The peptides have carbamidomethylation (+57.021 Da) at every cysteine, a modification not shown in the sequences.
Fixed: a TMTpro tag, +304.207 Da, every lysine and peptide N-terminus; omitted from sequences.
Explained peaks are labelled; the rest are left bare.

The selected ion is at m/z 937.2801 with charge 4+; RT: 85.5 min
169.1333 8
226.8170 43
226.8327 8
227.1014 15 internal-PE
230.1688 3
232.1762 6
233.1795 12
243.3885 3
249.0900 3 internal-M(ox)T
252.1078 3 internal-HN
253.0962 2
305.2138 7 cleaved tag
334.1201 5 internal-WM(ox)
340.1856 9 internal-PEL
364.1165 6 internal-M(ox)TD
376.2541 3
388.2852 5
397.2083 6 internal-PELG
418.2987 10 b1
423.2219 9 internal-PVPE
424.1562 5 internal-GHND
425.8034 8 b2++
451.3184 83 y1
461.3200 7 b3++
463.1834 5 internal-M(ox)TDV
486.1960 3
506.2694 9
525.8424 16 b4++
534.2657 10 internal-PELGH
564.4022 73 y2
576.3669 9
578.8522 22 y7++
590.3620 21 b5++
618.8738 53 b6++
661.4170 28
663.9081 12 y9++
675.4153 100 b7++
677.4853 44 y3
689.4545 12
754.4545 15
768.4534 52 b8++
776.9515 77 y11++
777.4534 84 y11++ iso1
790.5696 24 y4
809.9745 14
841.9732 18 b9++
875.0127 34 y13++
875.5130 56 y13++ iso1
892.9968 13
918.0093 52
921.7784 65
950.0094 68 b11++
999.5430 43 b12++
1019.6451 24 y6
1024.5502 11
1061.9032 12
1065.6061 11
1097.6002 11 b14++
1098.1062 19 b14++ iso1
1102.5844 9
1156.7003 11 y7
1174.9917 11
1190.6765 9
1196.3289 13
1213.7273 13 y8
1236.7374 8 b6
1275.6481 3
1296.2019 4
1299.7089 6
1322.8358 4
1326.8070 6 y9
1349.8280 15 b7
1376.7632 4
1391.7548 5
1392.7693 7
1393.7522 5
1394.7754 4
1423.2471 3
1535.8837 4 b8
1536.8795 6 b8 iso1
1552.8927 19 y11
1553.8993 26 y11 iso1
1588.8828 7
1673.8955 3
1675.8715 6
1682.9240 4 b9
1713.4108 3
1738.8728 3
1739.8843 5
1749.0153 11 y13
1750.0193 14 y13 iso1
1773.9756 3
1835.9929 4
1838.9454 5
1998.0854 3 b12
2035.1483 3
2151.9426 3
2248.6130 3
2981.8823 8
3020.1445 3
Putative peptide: LKAEEGIWM(ox)TDVPVPELGHNDLLIK
How sure: confident
Molecular formula: C152[13C]21H280N34[15N]6O48S
Share of listed intensity explained: 70%
Bonds covered: 20 of 24
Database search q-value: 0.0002
Precursor neutral mass: 3745.091 Da
Order taken from the database: T10-D11, P13-V14, P15-E16, N20-D21

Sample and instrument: The peptides come from proteins digested with trypsin. Mass spectrometer: Orbitrap Fusion Lumos.